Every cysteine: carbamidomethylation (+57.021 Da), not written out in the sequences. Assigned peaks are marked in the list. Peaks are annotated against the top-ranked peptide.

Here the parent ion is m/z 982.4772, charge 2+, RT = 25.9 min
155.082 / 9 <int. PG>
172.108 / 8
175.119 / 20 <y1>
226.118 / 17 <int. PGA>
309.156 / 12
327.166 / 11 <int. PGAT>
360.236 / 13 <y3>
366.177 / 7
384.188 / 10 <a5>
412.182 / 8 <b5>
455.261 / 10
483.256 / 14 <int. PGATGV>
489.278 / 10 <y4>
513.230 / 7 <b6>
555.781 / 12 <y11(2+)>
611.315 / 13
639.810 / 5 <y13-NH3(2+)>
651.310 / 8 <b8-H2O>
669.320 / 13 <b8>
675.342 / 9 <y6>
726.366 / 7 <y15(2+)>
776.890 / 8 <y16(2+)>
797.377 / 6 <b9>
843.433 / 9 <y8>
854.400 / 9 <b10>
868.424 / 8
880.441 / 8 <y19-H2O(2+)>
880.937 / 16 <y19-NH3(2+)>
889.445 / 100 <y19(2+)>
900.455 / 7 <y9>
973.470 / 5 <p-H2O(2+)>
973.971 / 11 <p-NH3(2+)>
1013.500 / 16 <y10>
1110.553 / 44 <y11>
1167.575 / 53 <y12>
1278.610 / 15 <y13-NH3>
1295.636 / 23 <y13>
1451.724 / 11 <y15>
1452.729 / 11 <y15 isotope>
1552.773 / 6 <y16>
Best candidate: GEPGATGVQGPP[+15.9949]GPAGEEGKR
How sure: 90%
Close rivals: none in contention
Modified residues: oxidation on P12; Molecular formula: C81H130N26O31; Theoretical neutral mass: 1962.9395 Da; Matched intensity: 90%; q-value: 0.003; Precursor neutral mass: 1962.940 Da; Order not shown by the fragments: G1-E2, P3-A5, G7-V8, P14-A15, G16-E17, G19-K20

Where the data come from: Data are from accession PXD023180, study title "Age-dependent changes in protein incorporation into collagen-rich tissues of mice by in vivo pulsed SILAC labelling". Species: Mus musculus. Conditions of this sample: treatment: pulsed SILAC heavy lysine diet. Cleavage enzyme: trypsin. Ions fragmented via HCD.